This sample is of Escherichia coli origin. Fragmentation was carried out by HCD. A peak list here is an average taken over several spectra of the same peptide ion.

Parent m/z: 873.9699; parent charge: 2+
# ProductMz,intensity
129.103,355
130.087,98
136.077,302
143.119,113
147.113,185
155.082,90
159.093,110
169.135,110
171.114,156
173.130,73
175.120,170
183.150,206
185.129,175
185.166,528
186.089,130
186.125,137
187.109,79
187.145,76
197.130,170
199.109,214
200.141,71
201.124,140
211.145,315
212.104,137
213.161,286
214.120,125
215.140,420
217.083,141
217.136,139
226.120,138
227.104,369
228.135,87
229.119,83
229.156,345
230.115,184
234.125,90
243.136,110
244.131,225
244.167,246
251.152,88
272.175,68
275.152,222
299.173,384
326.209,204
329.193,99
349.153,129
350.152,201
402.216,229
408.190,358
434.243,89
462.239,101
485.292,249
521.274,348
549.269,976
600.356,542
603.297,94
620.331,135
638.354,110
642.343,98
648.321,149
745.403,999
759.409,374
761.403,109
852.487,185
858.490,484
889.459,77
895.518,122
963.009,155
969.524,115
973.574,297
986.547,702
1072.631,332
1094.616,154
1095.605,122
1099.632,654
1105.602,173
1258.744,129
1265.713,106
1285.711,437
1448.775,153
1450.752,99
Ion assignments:
* 175.120 = y1
* 272.175 = y2
* 329.193 = y3
* 745.403 = y7
* 858.490 = y8
* 986.547 = y9
* 1285.711 = y11
* 1448.775 = y12
* 171.114 = b2
* 299.173 = b3
* 462.239 = b4
* 648.321 = b5
* 761.403 = b6
* 889.459 = b7
* 969.524 = y9-17
* 143.119 = a2
* 434.243 = a4
* 620.331 = a5
* 349.153 = int(GQY)
* 136.077 = Imm-Y
* 159.093 = Imm-W
Leading candidate: IGQYWLQLPATFGPR (confidence 99%)
Modifications: none; Formula: C84H123N21O20; Theoretical neutral mass: 1745.9253 Da; Taxon: Escherichia coli